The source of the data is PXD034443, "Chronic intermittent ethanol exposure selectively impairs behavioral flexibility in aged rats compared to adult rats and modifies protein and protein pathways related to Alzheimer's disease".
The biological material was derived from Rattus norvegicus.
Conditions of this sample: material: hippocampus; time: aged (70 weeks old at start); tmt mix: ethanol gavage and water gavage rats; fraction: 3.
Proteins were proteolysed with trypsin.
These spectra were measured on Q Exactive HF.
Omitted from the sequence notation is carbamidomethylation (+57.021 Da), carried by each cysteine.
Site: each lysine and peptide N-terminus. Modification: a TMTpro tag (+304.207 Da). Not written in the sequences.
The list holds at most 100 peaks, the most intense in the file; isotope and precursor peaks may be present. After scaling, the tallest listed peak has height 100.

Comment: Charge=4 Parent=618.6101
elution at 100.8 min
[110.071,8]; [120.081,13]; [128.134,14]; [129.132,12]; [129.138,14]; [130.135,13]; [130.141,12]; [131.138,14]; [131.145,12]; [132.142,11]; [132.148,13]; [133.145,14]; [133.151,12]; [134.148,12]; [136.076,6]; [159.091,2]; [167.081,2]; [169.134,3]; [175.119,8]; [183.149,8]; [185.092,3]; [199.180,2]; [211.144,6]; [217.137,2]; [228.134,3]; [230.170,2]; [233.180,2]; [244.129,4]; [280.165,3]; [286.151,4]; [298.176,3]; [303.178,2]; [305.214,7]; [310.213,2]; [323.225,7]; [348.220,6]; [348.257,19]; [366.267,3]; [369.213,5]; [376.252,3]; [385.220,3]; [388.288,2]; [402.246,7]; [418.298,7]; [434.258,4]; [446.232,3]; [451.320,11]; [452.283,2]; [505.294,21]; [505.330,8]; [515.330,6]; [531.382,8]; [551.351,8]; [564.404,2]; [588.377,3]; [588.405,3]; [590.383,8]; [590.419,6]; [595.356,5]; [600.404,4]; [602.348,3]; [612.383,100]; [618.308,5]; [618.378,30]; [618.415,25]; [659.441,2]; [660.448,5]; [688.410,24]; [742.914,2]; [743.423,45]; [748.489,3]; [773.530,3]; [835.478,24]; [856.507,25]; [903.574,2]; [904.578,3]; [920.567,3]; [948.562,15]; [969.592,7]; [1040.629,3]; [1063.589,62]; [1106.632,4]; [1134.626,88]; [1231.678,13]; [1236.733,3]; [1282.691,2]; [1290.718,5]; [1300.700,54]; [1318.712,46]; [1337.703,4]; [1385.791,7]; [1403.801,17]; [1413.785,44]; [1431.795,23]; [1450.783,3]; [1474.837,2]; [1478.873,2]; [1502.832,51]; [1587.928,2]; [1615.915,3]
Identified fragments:
- 175.119: y1 +R
- 303.178: y2 +Q
- 402.246: y3 +V
- 515.330: y4 +I
- 612.383: y5 +P
- 743.423: y6 +M
- 856.507: y7 +I
- 969.592: y8 +L
- 1040.629: y9 +A
- 452.283: b1 +F
- 551.351: b2 +V
- 688.410: b3 +H
- 835.478: b4 +F
- 948.562: b5 +I
- 1063.589: b6 +D
- 1134.626: b7 +A
- 1231.678: b8 +P
- 1318.712: b9 +S
- 1431.795: b10 +L
- 1502.832: b11 +A
- 1615.915: b12 +L
- 286.151: y2-NH3
- 385.220: y3-NH3
- 595.356: y5-NH3
- 1300.700: b9-H2O
- 1413.785: b10-H2O
- 742.914: b11-H2O++
- 920.567: a5
- 1106.632: a7
- 1290.718: a9
- 1403.801: a10
- 1474.837: a11
- 1587.928: a12
- 167.081: int(PS-H2O)
- 183.149: int(PI-CO)
- 185.092: int(PS)
- 211.144: int(PI)
- 228.134: int(VQ)
- 280.165: int(PSL-H2O)
- 298.176: int(PSL)
- 310.213: int(PIV)
- 369.213: int(APSL)
- 110.071: H immonium
- 120.081: F immonium
- 305.214: whole tag
- 128.134: reporter ion
- 129.132: reporter ion
- 129.138: reporter ion
- 130.135: reporter ion
- 130.141: reporter ion
- 131.138: reporter ion
- 131.145: reporter ion
- 132.142: reporter ion
- 132.148: reporter ion
- 133.145: reporter ion
- 133.151: reporter ion
- 134.148: reporter ion
Suggested sequence: FVHFIDAPSLALIMPIVQR, 99%
PTMs: only the fixed ones
Theoretical neutral mass: 2470.4095 Da
Mass error: +0.7 ppm
Share of listed intensity explained: 79%
Bond coverage: 18 of 18
Measured neutral mass: 2470.411 Da
Order not shown by the fragments: none